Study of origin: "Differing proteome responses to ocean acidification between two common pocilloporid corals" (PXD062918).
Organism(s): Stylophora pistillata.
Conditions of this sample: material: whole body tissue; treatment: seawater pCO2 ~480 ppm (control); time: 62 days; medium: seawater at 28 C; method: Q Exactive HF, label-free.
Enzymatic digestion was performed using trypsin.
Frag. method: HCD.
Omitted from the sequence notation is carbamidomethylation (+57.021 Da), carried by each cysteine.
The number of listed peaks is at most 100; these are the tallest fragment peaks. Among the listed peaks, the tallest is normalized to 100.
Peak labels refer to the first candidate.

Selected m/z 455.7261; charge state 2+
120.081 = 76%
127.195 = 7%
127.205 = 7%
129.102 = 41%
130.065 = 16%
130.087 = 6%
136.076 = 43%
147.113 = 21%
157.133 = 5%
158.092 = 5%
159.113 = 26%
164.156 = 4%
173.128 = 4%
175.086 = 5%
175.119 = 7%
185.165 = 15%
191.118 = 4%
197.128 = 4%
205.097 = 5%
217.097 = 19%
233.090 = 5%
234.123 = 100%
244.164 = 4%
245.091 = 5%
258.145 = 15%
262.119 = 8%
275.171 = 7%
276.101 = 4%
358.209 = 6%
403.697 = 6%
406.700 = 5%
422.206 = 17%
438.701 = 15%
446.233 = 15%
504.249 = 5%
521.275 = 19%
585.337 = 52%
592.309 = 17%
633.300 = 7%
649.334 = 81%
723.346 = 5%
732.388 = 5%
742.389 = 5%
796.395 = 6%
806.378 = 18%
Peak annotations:
y1 147.113
y2 275.171
y3 422.206
y4 521.275
y5 592.309
y6 649.334
y7 796.395
b2 262.119
y1-H2O 129.102
y1-NH3 130.087
y2-NH3 258.145
y3-CH4SO 358.209
y4-NH3 504.249
y6-CH4SO 585.337
b2-NH3 245.091
a2 234.123
int FG 205.097
int M(ox)Q 276.101
F immonium 120.081
Proposed sequence: NFGAVM(ox)QK - 0.99
Modifications: oxidation on M6
Matched intensity: 65%
Source protein: Mannosylglycerate hydrolase MGH1-like glycoside hydrolase domain-containing protein (AWC38_SpisGene2184, A0A2B4SQM4)
Location: 355-362
Protein's organism: Stylophora pistillata